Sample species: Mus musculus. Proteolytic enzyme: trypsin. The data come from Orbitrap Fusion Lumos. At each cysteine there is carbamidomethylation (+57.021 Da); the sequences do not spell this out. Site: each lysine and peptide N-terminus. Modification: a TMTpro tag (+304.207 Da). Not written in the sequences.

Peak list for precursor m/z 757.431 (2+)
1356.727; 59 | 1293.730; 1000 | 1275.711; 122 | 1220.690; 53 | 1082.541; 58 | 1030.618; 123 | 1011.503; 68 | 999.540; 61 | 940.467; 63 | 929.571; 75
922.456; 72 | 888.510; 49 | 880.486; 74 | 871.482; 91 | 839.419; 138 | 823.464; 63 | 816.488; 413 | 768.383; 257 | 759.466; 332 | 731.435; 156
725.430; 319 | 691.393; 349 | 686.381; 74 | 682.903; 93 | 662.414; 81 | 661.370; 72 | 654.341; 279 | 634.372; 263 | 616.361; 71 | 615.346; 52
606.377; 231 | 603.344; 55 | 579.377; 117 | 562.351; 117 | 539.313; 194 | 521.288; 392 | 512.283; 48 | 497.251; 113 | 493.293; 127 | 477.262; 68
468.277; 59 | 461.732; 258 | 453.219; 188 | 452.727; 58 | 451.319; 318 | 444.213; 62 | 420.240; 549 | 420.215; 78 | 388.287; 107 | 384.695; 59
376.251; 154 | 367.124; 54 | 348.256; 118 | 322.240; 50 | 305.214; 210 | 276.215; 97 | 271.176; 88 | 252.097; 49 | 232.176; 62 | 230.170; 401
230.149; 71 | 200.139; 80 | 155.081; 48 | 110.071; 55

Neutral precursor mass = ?
Applying (m/z − 1.00728) × 2 yields 1512.847 Da.

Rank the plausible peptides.
DTLGPM[Oxidation]QK
Certainty: confident

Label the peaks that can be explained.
[(305.214, "tag ion"), (420.240, "b1"), (451.319, "y1"), (493.293, "a2"), (521.288, "b2"), (562.351, "y2-NH3"), (579.377, "y2"), (606.377, "a3"), (616.361, "b3-H2O"), (634.372, "b3"), (662.414, "y3-CH4SO"), (691.393, "b4"), (725.430, "prec-CH4SO²⁺"), (759.466, "y4-CH4SO"), (816.488, "y5-CH4SO"), (823.464, "y4"), (871.482, "b6-CH4SO"), (880.486, "y5"), (929.571, "y6-CH4SO"), (999.540, "b7-CH4SO"), (1030.618, "y7-CH4SO")]

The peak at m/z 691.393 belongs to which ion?
Identity of m/z 691.393: b4 - the first 4 residues (DTLG), charge 1+.